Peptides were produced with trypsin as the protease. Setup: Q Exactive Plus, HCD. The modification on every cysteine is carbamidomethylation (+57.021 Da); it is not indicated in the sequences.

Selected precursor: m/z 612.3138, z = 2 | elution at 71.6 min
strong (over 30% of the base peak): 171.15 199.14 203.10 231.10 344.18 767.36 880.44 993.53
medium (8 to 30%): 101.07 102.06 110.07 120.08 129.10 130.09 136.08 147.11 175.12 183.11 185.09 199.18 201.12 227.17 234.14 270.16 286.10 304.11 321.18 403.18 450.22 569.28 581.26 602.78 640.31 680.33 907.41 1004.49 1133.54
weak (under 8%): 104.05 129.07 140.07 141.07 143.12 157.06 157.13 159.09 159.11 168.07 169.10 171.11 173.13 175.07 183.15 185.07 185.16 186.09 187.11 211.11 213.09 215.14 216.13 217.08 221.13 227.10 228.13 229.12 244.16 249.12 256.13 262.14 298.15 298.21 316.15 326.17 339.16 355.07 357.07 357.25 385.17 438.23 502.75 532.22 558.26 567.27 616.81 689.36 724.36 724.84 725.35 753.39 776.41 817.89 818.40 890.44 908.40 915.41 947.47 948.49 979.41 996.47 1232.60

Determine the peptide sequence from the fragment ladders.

From precursor m/z 612.3138 and charge 2+, the neutral mass comes to 1222.613 Da.

y-ion series, C-terminus onward, starting at 19.018 (water plus a proton):
y1 147.11: +128.09 = K
y2 234.14: +87.03 = S
y3 321.18: +87.04 = S
y4 450.22: +129.04 = E
y5 581.26: +131.04 = M
y6 680.33: +99.07 = V
y7 767.36: +87.03 = S
y8 880.44: +113.08 = L/I
y9 993.53: +113.09 = L/I
Delta mass, final y ion to intact peptide (MH+): 230.09 = a gap that fits E + T, or M + V (order open)

b ladder, read from the N-terminal end, beginning with a proton (1.007):
b2 231.10: +230.09 = a gap that fits E + T, or M + V (order open)
b3 344.18: +113.08 = L/I

So far the sequence reads (230.09 Da)LLSVMESSK, with masses in place of the unread parts. Leu and Ile weigh the same, so both are written L.

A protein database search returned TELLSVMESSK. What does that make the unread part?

230.09: TE, 230.090 by calculation
Its calculated mass is 1222.612 Da, and the precursor gives 1222.613.

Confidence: high, 99%
Ions assigned: 102.06 is Imm-E, 104.05 is Imm-M, 129.10 is y1-H2O+, 130.09 is y1-NH3+, 147.11 is y1+, 203.10 is a2+, 213.09 is b2-H2O+, 216.13 is y2-H2O+, 231.10 is b2+, 234.14 is y2+, 286.10 is ESS-H2O internal, 304.11 is ESS internal, 321.18 is y3+, 326.17 is b3-H2O+, 344.18 is b3+, 450.22 is y4+, 581.26 is y5+, 680.33 is y6+, 767.36 is y7+, 880.44 is y8+, 993.53 is y9+